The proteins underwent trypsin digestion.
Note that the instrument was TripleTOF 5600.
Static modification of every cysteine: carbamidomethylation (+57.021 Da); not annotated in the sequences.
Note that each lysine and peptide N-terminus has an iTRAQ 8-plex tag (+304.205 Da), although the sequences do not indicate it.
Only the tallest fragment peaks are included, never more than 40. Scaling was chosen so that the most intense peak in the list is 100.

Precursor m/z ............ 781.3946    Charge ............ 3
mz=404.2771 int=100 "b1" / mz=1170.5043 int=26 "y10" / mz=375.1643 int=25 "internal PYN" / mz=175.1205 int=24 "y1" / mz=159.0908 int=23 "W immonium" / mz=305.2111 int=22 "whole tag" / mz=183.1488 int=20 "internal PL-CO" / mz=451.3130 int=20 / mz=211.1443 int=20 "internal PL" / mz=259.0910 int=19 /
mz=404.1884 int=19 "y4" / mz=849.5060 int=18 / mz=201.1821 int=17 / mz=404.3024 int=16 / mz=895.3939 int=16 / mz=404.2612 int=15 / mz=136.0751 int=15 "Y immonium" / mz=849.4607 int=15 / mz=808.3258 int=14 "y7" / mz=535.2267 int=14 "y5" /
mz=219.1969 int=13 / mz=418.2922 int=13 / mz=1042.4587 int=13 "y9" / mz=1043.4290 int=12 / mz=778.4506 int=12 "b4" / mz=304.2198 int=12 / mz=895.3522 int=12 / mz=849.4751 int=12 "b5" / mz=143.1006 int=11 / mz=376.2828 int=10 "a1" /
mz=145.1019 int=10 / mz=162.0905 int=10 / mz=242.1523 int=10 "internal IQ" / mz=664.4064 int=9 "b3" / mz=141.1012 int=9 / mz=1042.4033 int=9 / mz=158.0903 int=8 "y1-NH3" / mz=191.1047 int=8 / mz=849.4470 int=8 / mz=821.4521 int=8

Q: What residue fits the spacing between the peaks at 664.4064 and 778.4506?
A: The residue mass of asparagine (N) is 114.0429, which matches the gap of 114.0442.

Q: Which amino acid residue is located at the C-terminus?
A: Arginine, R.

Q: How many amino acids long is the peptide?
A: 18 residues long.

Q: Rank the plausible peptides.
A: VPYNAPLIQFSSWMGGDR (confidence 0.99)

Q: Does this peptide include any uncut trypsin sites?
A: No.

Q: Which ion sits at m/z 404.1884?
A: The ion y4 gives the peak at m/z 404.1884; it corresponds to the last 4 residues (GGDR), charge 1+.